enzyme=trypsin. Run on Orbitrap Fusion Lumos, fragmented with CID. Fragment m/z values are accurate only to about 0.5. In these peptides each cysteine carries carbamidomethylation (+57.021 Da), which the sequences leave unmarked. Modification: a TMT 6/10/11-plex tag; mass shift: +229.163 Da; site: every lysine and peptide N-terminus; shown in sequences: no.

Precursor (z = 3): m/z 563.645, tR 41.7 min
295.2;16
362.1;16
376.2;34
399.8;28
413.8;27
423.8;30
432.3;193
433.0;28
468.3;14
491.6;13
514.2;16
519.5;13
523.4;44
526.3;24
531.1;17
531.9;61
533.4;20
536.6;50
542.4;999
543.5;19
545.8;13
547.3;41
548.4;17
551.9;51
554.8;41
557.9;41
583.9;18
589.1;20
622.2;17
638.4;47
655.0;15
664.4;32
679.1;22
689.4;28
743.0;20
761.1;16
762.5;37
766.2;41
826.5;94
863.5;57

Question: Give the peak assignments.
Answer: y(1) (376.2), b(5)++ (413.8), y(5)++ (432.3), y(2) (523.4), b(7)++ (526.3), b(3) (542.4), b(3) M+1 (543.5), y(3) (638.4), b(4) (689.4), b(5) (826.5), y(5) (863.5)

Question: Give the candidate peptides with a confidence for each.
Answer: VVNM[Oxidation]HPQDFK
Est. probability: 99%

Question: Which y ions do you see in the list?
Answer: y1, y2, y3 and y5.